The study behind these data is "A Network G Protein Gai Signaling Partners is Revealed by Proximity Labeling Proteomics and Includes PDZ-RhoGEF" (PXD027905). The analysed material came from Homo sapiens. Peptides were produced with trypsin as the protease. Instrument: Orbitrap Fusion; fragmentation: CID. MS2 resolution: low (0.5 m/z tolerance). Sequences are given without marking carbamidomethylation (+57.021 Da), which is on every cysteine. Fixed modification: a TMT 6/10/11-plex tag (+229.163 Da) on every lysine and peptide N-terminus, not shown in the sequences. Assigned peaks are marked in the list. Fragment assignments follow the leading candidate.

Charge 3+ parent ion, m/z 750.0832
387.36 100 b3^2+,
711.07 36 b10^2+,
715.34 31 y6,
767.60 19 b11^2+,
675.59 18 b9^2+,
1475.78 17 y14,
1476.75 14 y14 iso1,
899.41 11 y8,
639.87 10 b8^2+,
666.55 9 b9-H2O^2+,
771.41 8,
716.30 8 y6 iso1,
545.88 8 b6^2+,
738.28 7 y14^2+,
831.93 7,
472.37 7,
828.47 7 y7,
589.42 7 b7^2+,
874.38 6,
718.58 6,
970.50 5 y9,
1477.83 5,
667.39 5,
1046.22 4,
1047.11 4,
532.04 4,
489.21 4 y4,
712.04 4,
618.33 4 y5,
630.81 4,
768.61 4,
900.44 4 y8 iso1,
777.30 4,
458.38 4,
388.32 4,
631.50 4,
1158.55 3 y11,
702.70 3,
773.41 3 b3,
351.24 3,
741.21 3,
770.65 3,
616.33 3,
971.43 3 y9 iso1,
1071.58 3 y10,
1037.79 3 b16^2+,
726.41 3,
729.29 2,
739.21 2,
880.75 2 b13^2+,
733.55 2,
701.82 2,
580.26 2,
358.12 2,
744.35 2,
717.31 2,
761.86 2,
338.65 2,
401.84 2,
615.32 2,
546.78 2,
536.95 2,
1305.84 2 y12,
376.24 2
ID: KAN(+0.98)GIFSTAALPENAER
Est. probability: 0.99
Alternatives: n/a
Modifications: deamidation on N3
Molecular formula: C93[13C]8H164N24[15N]2O31
Calculated monoisotopic mass: 2247.2265 Da
Error: +0.6 ppm
Intensity explained: 72%
Cleavages seen: 11 of 16
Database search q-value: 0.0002
Source protein: Tyrosine-protein phosphatase non-receptor type 14 (PTPN14, Q15678)
Position in protein: 920-936
Neutral mass: 2247.228 Da
Stretches of unproven order: K1-N3, G4-I5, N14-E16